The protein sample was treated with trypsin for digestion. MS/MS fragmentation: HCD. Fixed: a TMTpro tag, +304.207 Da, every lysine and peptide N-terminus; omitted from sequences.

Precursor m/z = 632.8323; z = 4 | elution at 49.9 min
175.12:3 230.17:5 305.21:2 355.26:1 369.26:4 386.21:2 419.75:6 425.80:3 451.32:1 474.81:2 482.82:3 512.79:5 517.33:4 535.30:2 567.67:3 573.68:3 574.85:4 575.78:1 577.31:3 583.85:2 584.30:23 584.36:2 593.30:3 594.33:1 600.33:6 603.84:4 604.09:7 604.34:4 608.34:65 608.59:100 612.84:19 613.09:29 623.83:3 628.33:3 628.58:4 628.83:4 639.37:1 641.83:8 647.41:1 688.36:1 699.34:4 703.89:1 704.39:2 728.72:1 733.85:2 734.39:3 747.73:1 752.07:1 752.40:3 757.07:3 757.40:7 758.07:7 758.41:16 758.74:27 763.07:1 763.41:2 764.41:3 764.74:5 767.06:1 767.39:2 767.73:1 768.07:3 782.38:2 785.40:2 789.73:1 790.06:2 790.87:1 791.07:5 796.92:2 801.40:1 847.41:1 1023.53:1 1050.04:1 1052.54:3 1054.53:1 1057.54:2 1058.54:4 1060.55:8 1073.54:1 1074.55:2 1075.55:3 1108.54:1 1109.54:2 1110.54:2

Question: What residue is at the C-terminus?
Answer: Arginine, symbol R.

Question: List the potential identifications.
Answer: KLNS(ph)DEEGESSGKR 0.99

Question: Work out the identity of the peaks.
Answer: y1 at 175.12; intact tag at 305.21; b1^2 at 369.26; y5^2 at 419.75; b2^2 at 425.80; b3^2 at 482.82; y7^2 at 512.79; b4-H3PO4^2 at 517.33; b5-H3PO4^2 at 574.85; y8^2 at 577.31; parent-H3PO4^4 at 608.34; parent-H3PO4^4 M+1 at 608.59; b5^2 at 623.83; parent-H2O^4 at 628.33; parent-NH3^4 at 628.58; parent-NH3^4 M+1 at 628.83; b6-H3PO4^2 at 639.37; y9^2 at 641.83; y3-NH3 at 647.41; b6^2 at 688.36; y10^2 at 699.34; b7-H3PO4^2 at 703.89; b7-H3PO4^2 M+1 at 704.39; y11-H3PO4^2 at 733.85; b13^3 at 785.40; y12-H3PO4^2 at 790.87; b9-H3PO4^2 at 796.92; y13-H3PO4^2 at 847.41

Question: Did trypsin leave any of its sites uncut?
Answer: Missed cleavages: 2; C-terminal to K1 and K13.